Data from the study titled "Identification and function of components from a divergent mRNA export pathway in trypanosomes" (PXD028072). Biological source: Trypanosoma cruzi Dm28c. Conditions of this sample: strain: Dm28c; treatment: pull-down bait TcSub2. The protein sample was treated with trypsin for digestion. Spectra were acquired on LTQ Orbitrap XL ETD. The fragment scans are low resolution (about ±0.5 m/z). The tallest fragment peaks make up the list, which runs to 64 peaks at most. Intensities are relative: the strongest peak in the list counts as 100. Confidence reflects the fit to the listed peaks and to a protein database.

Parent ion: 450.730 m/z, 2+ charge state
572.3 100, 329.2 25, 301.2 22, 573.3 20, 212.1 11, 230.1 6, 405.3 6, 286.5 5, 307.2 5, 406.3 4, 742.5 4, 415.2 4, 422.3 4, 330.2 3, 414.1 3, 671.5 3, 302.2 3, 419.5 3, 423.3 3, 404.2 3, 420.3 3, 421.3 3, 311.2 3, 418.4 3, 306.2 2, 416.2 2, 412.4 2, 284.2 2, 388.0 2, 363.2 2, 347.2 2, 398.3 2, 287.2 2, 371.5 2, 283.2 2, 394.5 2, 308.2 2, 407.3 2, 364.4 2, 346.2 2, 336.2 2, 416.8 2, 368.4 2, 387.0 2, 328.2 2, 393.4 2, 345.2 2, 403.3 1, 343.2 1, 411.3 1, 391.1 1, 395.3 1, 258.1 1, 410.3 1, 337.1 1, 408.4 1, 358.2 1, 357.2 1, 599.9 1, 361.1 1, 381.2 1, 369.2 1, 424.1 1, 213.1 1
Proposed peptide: ASAVPQGDR 0.99
PTMs: none | Share of listed intensity explained: 64% | Measured neutral mass: 899.445 Da
Assignments: 212.1 [b3-H2O] | 230.1 [b3] | 301.2 [a4] | 311.2 [b4-H2O] | 329.2 [b4] | 347.2 [y3] | 415.2 [y8^2+] | 572.3 [y5] | 573.3 [y5 M+1] | 671.5 [y6] | 742.5 [y7]